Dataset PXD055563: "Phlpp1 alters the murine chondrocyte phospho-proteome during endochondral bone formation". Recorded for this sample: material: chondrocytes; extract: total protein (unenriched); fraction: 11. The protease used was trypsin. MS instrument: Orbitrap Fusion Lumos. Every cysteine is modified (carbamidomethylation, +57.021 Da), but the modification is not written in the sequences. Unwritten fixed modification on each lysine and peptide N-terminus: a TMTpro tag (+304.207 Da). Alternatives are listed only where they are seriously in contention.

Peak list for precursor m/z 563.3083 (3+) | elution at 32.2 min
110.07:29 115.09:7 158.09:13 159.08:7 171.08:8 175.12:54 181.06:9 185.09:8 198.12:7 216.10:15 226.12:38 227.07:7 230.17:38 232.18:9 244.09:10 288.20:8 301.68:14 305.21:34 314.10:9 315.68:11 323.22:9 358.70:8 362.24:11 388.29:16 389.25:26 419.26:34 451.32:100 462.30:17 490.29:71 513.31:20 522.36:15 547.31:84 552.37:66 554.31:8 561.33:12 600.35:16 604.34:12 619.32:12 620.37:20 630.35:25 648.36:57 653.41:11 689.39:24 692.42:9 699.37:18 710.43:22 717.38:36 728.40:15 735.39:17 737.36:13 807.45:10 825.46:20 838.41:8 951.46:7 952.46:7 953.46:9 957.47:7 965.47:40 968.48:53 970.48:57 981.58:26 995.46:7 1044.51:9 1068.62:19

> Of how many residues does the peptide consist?
Residue count: 12.

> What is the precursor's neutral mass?
The calculation (m/z − 1.00728) × 3 returns 1686.903 Da.

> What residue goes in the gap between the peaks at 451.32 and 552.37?
For a gap of 101.05, the match is threonine (T), with residue mass 101.05.

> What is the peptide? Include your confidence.
GGAGTSQDGTTK (confidence 99%)

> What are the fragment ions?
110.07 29 ?
115.09 7 ?
158.09 13 ?
159.08 7 int. GT
171.08 8 ?
175.12 54 ?
181.06 9 ?
185.09 8 ?
198.12 7 ?
216.10 15 int. SQ
226.12 38 ?
227.07 7 ?
230.17 38 ?
232.18 9 ?
244.09 10 int. QD
288.20 8 ?
301.68 14 ?
305.21 34 intact tag
314.10 9 ?
315.68 11 ?
323.22 9 ?
358.70 8 ?
362.24 11 b1
388.29 16 ?
389.25 26 ?
419.26 34 b2
451.32 100 y1
462.30 17 a3
490.29 71 b3
513.31 20 ?
522.36 15 ?
547.31 84 b4
552.37 66 y2
554.31 8 ?
561.33 12 ?
600.35 16 ?
604.34 12 ?
619.32 12 ?
620.37 20 a5
630.35 25 b5-H2O
648.36 57 b5
653.41 11 y3
689.39 24 ?
692.42 9 y4-H2O
699.37 18 ?
710.43 22 y4
717.38 36 b6-H2O
728.40 15 ?
735.39 17 b6
737.36 13 ?
807.45 10 y5-H2O
825.46 20 y5
838.41 8 ?
951.46 7 ?
952.46 7 ?
953.46 9 ?
957.47 7 ?
965.47 40 ?
968.48 53 ?
970.48 57 ?
981.58 26 ?
995.46 7 ?
1044.51 9 ?
1068.62 19 ?

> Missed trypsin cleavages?
None.

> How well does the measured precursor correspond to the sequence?
Theoretical m/z 563.3084; mass error -0.2 ppm.